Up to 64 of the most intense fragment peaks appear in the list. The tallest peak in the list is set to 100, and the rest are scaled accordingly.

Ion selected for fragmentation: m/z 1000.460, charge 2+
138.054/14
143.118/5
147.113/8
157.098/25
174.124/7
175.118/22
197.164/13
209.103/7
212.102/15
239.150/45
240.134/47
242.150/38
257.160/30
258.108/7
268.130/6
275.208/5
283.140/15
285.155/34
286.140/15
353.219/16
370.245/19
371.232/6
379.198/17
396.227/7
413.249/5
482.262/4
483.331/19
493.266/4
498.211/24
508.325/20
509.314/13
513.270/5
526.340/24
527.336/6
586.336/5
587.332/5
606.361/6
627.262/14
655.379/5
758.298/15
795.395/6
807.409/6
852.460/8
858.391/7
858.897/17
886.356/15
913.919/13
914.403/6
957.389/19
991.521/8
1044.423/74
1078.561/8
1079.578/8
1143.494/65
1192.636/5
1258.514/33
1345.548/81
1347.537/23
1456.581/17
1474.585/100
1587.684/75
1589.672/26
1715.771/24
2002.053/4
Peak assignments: 157.10 b_1, 175.12 y_1, 257.16 a_2, 268.13 b_2-NH3, 285.16 b_2, 370.25 internal-QKL, 396.23 b_3-NH3, 413.25 b_3, 498.21 y_3, 508.33 b_4-H2O, 509.31 b_4-NH3, 513.27 b_9-H2O²⁺, 526.34 b_4, 627.26 y_4, 655.38 b_5, 758.30 y_5, 858.39 y_14²⁺, 886.36 y_6, 913.92 y_15-NH3²⁺, 957.39 y_7, 1044.42 y_8, 1143.49 y_9, 1258.51 y_10, 1345.55 y_11, 1456.58 y_12-H2O, 1474.59 y_12, 1587.68 y_13, 1715.77 y_14
Putative peptide: [Carbamyl]-IQKLESDVSAQMEYC[Carbamidomethyl]R (99%)
Theoretical neutral mass: 1998.9139 Da; Bonds covered: 14 of 15; Species: Homo sapiens; Neutral mass: 1998.905 Da; Residues the ladder does not order: Y14-C15

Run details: Sampled organism(s): Homo sapiens. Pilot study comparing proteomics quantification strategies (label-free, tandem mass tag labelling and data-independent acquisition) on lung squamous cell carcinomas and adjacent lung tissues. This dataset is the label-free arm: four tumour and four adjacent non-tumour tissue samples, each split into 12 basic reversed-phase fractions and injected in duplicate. Sample details: material: lung tissue; clinical group: adjacent non-tumor lung; method: label-free LC-MS/MS, Q Exactive, basic reversed-phase fractionation; fraction: bRPLC fraction 12. The protease here was trypsin. Acquired with HCD fragmentation.